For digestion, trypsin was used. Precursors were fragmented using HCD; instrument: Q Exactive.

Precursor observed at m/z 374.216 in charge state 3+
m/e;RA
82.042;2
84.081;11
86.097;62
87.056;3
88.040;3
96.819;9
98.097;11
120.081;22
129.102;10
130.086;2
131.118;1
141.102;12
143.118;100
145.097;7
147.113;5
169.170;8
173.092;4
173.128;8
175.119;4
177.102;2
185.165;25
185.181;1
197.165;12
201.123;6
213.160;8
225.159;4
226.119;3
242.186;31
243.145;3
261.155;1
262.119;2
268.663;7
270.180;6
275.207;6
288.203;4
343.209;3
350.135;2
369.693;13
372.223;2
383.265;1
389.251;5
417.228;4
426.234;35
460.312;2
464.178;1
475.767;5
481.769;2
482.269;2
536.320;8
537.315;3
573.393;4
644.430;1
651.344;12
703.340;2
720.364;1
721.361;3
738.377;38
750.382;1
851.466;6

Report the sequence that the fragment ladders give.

Given a precursor m/z of 374.216 and a charge of 3+, the neutral mass equals 1119.626 Da.

From the C-terminus, the y series, with water plus one proton (19.018) as its origin:
y1 147.113: +128.095 = K
y2 275.207: +128.094 = K
y3 389.251: +114.044 = N
y4 536.320: +147.069 = F
y5 651.344: +115.024 = D
y6 738.377: +87.033 = S
y7 851.466: +113.089 = L/I
Remainder from the last y ion to MH+: 269.17 = a mass that would fit L/I + R

Reading the b ions from the N-terminus, with a proton (1.007) as the start:
b2 270.180: +269.173 = a mass that would fit L/I + R
b3 383.265: +113.085 = L/I

Partial sequence: [gap 269.173]LSDFNKK. Each L may be isoleucine.

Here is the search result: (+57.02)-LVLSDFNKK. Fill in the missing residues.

(+57.02)-LV accounts for the 269.173 gap (calc. 269.174).
Peptide mass: 1119.629 Da (calculated).

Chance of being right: 0.85
Fragment matches:
  84.081 K-NH3 immonium
  86.097 L/I immonium
  87.056 N immonium
  88.040 D immonium
  120.081 F immonium
  129.102 y1-H2O
  130.086 y1-NH3
  143.118 a1
  147.113 y1
  173.128 int LS-CO
  185.165 int VL-CO
  201.123 int LS
  213.160 int VL
  242.186 a2
  243.145 int NK
  262.119 int FN
  268.663 y4^2
  270.180 b2
  275.207 y2
  350.135 int SDF
  369.693 y6^2
  372.223 y3-NH3
  383.265 b3
  389.251 y3
  417.228 y7-H2O^2
  426.234 y7^2
  464.178 int SDFN
  475.767 y8^2
  536.320 y4
  651.344 y5
  720.364 y6-H2O
  738.377 y6
  851.466 y7